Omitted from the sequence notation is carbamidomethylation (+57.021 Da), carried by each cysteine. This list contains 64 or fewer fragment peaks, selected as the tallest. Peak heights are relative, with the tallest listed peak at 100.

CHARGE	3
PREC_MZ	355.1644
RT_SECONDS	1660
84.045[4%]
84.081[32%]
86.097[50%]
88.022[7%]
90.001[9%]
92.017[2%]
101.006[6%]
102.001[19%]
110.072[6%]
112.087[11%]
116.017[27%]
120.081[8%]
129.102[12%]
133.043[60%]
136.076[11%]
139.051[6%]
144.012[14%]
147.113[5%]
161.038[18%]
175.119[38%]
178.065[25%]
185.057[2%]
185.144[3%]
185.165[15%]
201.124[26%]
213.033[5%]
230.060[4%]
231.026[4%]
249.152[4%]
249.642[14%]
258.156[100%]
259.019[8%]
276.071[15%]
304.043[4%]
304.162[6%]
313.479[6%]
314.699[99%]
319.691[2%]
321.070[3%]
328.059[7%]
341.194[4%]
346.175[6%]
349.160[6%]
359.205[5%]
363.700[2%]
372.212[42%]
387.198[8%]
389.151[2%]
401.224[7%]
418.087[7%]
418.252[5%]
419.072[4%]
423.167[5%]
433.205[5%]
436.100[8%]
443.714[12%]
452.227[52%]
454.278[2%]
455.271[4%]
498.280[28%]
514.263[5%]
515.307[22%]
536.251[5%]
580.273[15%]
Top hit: CCDIPSRR [0.99]
Modifications: only the fixed ones; Theoretical neutral mass: 1062.4699 Da; Precursor error: +1.4 ppm; Matched intensity: 60%; Protein match: Collagen alpha-1(XII) chain (COL12A1, Q99715); Taxon: Homo sapiens
Peak labels:
175.119	y1
418.252	y3
515.307	y4
258.156	y4++
314.699	y5++
372.212	y6++
452.227	y7++
321.070	b2
436.100	b3
401.224	y3-NH3
498.280	y4-NH3
249.152	y4-H2O++
249.642	y4-NH3++
363.700	y6-NH3++
443.714	y7-NH3++
418.087	b3-H2O
133.043	a1
349.160	parent-H2O+++
341.194	int(PSR)
389.151	int(CDI)
454.278	int(IPSR)
86.097	immonium L/I
112.087	immonium R-NH3

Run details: The sample was taken from Homo sapiens. Sample details: material: high-grade serous ovarian tumour tissue; clinical group: high-grade serous ovarian cancer. Peptides were produced with trypsin as the protease. Fragmentation type: HCD.